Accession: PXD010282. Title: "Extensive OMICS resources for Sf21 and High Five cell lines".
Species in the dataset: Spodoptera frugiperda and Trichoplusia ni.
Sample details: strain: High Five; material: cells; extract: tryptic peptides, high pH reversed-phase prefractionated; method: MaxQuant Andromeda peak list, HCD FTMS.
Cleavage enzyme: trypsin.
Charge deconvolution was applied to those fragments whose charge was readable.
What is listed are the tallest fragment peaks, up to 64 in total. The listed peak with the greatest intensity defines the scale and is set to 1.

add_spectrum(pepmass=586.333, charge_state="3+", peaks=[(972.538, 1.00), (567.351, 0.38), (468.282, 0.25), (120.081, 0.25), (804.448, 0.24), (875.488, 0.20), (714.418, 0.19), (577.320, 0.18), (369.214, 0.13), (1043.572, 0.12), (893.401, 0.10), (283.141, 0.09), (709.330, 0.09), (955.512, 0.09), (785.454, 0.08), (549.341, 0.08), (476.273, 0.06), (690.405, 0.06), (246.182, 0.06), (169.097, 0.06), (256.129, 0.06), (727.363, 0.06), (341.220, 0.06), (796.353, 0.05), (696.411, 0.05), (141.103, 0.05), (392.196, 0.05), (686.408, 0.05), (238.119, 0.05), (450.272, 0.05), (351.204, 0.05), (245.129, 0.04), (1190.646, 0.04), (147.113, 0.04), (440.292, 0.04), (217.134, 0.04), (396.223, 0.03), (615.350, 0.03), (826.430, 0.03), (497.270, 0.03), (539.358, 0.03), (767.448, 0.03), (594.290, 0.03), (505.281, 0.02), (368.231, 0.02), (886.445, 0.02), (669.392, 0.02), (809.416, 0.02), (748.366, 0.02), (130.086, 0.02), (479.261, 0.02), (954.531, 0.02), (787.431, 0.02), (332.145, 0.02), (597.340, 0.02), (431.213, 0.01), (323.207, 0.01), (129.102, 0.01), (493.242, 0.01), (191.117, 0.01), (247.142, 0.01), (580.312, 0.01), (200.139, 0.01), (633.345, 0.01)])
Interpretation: PGTIVVFAPANITTEVK 99%
Chemical formula: C81H133N19O24; Theoretical neutral mass: 1755.9771 Da; Share of listed intensity explained: 83%; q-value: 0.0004; Precursor neutral mass: 1755.977 Da; Order not shown by the fragments: P1-T3, T14-E15
Annotation: imm. F 120.081, y1-H2O+ 129.102, y1-NH3+ 130.086, int AP-CO 141.103, y1+ 147.113, int AP 169.097, b3-H2O+ 238.119, y2+ 246.182, int VF 247.142, b3+ 256.129, int PAN 283.141, int TTE 332.145, a4+ 341.220, b4-H2O+ 351.204, b4+ 369.214, int PANI 396.223, int TTEV 431.213, b5-H2O+ 450.272, b5+ 468.282, y4+ 476.273, int PANIT 497.270, a6+ 539.358, b6-H2O+ 549.341, b6+ 567.351, y5+ 577.320, y6+ 690.405, b7-H2O+ 696.411, b7+ 714.418, b8-H2O+ 767.448, b8+ 785.454, y7+ 804.448, y8+ 875.488, y9-H2O+ 954.531, y9-NH3+ 955.512, y9+ 972.538, y10+ 1043.572, y11+ 1190.646